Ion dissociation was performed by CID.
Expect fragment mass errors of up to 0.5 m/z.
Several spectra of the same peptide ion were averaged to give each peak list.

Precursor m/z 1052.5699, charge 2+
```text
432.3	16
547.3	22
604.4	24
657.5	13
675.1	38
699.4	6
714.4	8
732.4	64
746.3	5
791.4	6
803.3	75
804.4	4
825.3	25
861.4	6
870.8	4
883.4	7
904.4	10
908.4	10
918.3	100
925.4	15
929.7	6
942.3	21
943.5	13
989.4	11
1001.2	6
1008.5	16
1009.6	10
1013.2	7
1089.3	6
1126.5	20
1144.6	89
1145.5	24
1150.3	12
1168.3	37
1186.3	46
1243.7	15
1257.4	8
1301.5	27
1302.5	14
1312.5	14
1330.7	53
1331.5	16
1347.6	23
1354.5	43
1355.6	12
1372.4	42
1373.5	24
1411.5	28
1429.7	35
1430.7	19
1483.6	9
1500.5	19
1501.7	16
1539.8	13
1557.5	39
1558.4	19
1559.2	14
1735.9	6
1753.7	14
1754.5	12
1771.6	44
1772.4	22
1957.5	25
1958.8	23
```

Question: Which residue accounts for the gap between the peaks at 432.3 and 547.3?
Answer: A gap of 115.0 fits aspartate (D), residue mass 115.0.

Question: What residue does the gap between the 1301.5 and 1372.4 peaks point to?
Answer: Taking the difference yields 70.9, in agreement with alanine (A), residue mass 71.0.

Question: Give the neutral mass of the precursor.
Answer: Computed: 2103.125 Da. Method: (m/z − 1.00728) × 2.

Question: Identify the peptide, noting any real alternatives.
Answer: VLDVTFVSVLLDAGAGDVWK, confident

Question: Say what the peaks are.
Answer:
432.3 y3
547.3 y4
604.4 y5
675.1 y6 or b6
714.4 y7-H2O
732.4 y7
746.3 a7
803.3 y8
804.4 y8 13C
861.4 b8
918.3 y9
942.3 b9-H2O
1013.2 y10-H2O
1126.5 y11-H2O
1144.6 y11
1145.5 y11 13C
1243.7 y12
1301.5 b12
1302.5 b12 13C
1312.5 y13-H2O
1330.7 y13
1331.5 y13 13C
1372.4 b13
1373.5 b13 13C
1411.5 b14-H2O or y14-H2O
1429.7 y14
1430.7 y14 13C
1500.5 b15
1501.7 b15 13C
1539.8 b16-H2O
1557.5 b16
1558.4 b16 13C
1753.7 b18-H2O
1754.5 b18-H2O 13C
1771.6 b18
1772.4 b18 13C

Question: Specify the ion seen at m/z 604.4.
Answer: Identity of m/z 604.4: y5 - the last 5 residues (GDVWK), charge 1+.